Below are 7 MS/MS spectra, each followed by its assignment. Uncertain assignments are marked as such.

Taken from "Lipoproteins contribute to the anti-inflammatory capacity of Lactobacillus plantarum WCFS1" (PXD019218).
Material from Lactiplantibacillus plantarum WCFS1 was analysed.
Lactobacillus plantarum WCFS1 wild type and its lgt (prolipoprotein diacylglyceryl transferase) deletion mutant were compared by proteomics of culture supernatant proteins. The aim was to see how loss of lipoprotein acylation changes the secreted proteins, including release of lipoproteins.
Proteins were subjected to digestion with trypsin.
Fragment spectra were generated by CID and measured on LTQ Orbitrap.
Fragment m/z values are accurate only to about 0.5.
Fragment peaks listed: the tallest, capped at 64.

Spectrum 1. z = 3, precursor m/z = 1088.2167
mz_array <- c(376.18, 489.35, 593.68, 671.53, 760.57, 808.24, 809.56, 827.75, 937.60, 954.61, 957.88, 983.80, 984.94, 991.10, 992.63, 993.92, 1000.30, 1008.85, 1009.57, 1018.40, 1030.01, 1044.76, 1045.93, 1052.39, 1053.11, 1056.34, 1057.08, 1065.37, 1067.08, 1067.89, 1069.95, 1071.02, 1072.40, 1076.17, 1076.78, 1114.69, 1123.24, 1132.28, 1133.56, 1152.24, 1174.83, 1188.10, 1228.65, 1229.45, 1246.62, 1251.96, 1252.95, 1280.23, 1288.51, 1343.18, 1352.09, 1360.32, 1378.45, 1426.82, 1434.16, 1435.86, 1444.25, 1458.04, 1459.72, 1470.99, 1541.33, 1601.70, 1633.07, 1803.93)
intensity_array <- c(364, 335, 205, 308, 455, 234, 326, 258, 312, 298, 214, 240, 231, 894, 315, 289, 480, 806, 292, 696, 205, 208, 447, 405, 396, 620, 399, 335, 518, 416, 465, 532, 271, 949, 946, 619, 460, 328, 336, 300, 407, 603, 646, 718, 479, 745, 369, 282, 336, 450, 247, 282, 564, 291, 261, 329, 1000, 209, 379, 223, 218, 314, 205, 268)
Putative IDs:
#1 GTVTNSGATNN[Deamidated]GVQSTEALNVLDGNSATVLSAAK [65%]
#2 GTVTNSGATN[Deamidated]NGVQSTEALNVLDGNSATVLSAAK [10%]
These differ only in where the modification sits.
What each peak is (top candidate): {"y4": 376.18, "y5": 489.35, "y8": 760.57, "y19++": 937.60, "b21++": 1008.85, "y11 or b11": 1018.40, "y21++": 1044.76, "b22++": 1065.37, "y23++ or b23++": 1123.24, "y12": 1133.56, "y13": 1246.62, "b26++": 1251.96, "y26++": 1288.51, "y28++": 1352.09, "b30++": 1444.25, "y15": 1459.72, "b19": 1803.93}

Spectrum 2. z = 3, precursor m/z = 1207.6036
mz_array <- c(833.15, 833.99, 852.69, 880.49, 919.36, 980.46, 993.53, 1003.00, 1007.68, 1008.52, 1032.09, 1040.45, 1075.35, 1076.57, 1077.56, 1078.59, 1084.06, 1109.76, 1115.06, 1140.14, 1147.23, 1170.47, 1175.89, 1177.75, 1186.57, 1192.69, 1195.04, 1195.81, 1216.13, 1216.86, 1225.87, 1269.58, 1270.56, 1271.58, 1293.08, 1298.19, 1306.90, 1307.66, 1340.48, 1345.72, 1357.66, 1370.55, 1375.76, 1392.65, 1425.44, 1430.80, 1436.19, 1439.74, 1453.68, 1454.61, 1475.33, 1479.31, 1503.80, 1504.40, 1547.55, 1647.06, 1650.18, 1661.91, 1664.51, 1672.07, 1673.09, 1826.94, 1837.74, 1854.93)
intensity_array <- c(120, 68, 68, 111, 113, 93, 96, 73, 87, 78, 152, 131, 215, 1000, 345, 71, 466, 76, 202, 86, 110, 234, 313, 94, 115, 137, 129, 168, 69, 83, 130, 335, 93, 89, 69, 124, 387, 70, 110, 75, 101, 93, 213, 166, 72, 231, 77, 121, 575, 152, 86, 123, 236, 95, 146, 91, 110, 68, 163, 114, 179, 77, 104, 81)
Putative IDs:
#1 YLSYSGAQHYVAISGN[Deamidated]AATGNTTSKPVTNSQGAFR isolated at M+1 [60%]
#2 YLSYSGAQHYVAISGNAATGN[Deamidated]TTSKPVTNSQGAFR isolated at M+1 [30%]
What each peak is (top candidate): {"y16++": 833.15, "y8": 880.49, "y21++": 1040.45, "y10": 1076.57, "y10 M+1": 1077.56, "y22++": 1084.06, "b10": 1170.47, "y24++": 1175.89, "y11-H2O": 1186.57, "y25++": 1225.87, "b11": 1269.58, "b11 M+1": 1270.56, "y26-H2O++": 1298.19, "y26++": 1306.90, "b12": 1340.48, "b27++": 1370.55, "y27++": 1375.76, "y13": 1392.65, "y28-H2O++": 1430.80, "y28++": 1439.74, "b13": 1453.68, "b13 M+1": 1454.61, "y29++": 1475.33, "y30++": 1503.80, "y31++": 1547.55, "b18": 1854.93}

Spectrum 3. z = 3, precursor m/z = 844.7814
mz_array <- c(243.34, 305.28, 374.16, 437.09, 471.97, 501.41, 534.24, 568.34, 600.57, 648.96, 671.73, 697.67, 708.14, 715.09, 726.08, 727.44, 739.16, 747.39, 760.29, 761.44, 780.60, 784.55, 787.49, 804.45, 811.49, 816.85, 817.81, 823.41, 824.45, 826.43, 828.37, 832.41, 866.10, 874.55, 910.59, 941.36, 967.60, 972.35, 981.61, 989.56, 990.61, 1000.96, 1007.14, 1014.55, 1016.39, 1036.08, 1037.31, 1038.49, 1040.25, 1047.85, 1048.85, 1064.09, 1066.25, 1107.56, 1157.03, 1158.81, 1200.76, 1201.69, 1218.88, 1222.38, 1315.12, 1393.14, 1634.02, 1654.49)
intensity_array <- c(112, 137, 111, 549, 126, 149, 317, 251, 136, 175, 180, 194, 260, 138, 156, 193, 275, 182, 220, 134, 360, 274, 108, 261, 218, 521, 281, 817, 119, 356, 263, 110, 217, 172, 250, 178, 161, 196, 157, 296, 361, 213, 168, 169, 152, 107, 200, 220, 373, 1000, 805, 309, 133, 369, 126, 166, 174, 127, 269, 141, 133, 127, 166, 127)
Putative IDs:
#1 SIVHPSYNSNTLN[Deamidated]NDIM[Oxidation]LIKLK isolated at M+1 [50%]
#2 SIVHPSYN[Deamidated]SNTLNNDIM[Oxidation]LIKLK isolated at M+1 [25%]
#3 SIVHPSYNSN[Deamidated]TLNN[Deamidated]DIM[Oxidation]LIKLK [5%]
What each peak is (top candidate): {"b4": 437.09, "y4": 501.41, "b5": 534.24, "b13++": 715.09, "b7": 784.55, "y7 or y15++": 874.55, "y8": 989.56, "y17-H2O++": 990.61, "b18-H2O++": 1007.14, "b18++": 1016.39, "y18++": 1047.85, "y19-H2O++": 1107.56, "y10-H2O or b11": 1200.76, "y10": 1218.88, "y14": 1634.02}

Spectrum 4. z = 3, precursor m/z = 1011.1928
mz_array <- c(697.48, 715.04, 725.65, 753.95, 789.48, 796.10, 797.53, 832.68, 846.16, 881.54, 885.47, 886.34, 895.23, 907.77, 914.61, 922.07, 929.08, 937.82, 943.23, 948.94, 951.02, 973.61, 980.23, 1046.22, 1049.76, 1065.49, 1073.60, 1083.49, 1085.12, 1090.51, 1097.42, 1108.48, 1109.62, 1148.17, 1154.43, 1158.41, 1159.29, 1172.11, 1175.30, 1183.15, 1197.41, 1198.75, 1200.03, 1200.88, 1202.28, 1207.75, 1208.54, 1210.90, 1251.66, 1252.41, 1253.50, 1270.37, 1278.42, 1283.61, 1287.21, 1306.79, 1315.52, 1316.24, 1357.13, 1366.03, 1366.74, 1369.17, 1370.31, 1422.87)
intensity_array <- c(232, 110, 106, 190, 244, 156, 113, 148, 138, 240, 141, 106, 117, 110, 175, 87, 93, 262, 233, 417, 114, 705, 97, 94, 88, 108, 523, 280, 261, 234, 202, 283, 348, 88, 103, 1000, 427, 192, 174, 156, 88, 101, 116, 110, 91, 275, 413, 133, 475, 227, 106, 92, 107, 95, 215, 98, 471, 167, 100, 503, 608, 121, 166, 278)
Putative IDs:
#1 SVITGASVVAISALALAGC[Carbamidomethyl]GSSSSSSSSSSSKK isolated at M+1 [99%]
Modifications: carbamidomethylation on C19
Share of listed intensity explained: 45%
Backbone bonds with an ion: 13 of 32
What each peak is: {"b8-H2O": 697.48, "y16++ or b17-H2O++": 753.95, "y17++": 789.48, "y8": 797.53, "y18++": 846.16, "y19++": 881.54, "b10": 885.47, "y31+++": 948.94, "y21++": 973.61, "y23++": 1073.60, "y25++": 1158.41, "y26++": 1208.54, "y27++": 1251.66, "y28++": 1287.21, "y29++": 1315.52, "y30++": 1366.03, "y31++": 1422.87}

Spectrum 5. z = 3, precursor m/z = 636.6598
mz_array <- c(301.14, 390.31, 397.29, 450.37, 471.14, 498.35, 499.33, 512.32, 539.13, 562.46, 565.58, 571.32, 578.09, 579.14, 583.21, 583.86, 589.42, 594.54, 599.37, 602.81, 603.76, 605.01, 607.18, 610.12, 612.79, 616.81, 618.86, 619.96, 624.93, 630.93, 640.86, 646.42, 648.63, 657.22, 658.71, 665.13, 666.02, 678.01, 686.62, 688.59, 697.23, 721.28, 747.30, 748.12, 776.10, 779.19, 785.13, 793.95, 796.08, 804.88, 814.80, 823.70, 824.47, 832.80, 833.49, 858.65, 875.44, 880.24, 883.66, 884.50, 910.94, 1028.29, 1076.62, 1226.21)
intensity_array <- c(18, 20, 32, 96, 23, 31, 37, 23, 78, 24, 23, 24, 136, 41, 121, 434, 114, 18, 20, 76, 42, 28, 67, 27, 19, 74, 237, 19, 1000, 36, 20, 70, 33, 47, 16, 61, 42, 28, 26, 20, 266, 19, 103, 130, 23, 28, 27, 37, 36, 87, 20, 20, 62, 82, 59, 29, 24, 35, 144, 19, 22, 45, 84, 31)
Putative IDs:
#1 AATGNTTSKPVTNSQGAFR [99%]
Modifications: none
Error: +4.1 ppm
Share of listed intensity explained: 34%
Backbone bonds with an ion: 14 of 18
What each peak is: {"y4": 450.37, "y5": 578.09, "y5 M+1": 579.14, "y17-H2O+++": 583.21, "y17+++": 589.42, "y11++": 602.81, "y12++": 646.42, "y6": 665.13, "y13++": 697.23, "y14++": 747.30, "y7": 779.19, "b17++": 793.95, "y15++": 804.88, "y16++": 832.80, "y8": 880.24, "y17++": 883.66, "b11": 1028.29, "y10": 1076.62}

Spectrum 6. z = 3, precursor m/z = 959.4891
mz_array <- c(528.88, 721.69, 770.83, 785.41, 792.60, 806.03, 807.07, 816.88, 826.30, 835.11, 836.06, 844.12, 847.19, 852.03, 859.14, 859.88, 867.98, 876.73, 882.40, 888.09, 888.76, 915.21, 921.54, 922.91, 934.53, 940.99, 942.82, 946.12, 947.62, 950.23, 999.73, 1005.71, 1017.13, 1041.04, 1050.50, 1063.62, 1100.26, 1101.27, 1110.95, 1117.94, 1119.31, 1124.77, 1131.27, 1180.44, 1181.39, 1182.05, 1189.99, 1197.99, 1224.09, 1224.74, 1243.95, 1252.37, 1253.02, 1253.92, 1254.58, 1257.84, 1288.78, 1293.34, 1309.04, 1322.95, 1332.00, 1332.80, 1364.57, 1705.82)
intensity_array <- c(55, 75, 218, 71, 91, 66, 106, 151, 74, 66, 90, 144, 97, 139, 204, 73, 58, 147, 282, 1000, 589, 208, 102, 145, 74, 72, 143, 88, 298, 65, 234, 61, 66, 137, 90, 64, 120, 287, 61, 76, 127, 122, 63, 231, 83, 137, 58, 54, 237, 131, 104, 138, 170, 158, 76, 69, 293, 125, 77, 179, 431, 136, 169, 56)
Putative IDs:
#1 IVSAGSC[Carbamidomethyl]TTNC[Carbamidomethyl]LAPLAFFENKEFGIK isolated at M+2 [45%]
#2 IVSAGSC[Carbamidomethyl]TTNC[Carbamidomethyl]LAPLAFFEN[Deamidated]KEFGIK isolated at M+1 [40%]
#3 IVSAGSC[Carbamidomethyl]TTN[Deamidated]C[Carbamidomethyl]LAPLAFFENKEFGIK isolated at M+1 [15%]
A deamidated peptide is hard to tell from a heavier isotope of the unmodified one.
What each peak is (top candidate): {"y13++": 770.83, "y14++": 806.03, "y24+++": 888.09, "y16++": 942.82, "y17++": 999.73, "y18-H2O++": 1041.04, "y18++": 1050.50, "y20++": 1180.44, "y21++": 1224.09, "y22++": 1253.02, "y24++": 1332.00, "b25++": 1364.57}

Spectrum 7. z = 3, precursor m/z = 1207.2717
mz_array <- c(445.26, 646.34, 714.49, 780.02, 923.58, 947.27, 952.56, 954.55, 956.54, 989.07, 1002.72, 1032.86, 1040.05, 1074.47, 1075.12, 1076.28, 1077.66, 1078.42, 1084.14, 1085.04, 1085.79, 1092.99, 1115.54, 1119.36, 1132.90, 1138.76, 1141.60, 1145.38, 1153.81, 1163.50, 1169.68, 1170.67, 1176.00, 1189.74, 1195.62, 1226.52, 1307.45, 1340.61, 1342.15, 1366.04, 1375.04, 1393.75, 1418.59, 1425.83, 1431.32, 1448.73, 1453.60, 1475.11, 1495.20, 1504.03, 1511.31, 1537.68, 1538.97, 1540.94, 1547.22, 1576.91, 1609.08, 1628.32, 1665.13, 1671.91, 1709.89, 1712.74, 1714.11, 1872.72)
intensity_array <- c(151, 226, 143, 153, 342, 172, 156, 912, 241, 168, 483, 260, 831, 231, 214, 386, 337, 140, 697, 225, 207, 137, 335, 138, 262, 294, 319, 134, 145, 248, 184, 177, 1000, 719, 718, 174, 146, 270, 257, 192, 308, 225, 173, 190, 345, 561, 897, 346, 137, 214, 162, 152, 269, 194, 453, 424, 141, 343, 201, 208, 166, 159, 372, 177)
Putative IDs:
#1 YLSYSGAQHYVAISGN[Deamidated]AATGNTTSKPVTNSQGAFR [65%]
#2 YLSYSGAQHYVAISGNAATGNTTSKPVTN[Deamidated]SQGAFR [5%]
#3 YLSYSGAQHYVAISGNAATGNTTSKPVTNSQGAFR isolated at M+1 [5%]
What each peak is (top candidate): {"y12++": 646.34, "y19++": 954.55, "y22-H2O++": 1075.12, "y10": 1076.28, "y22++": 1084.14, "y33+++": 1115.54, "y24++": 1176.00, "y26++": 1307.45, "b12": 1340.61, "b13": 1453.60, "y29++": 1475.11, "y30++": 1504.03, "y31++": 1547.22, "b31-H2O++": 1576.91, "b16": 1712.74}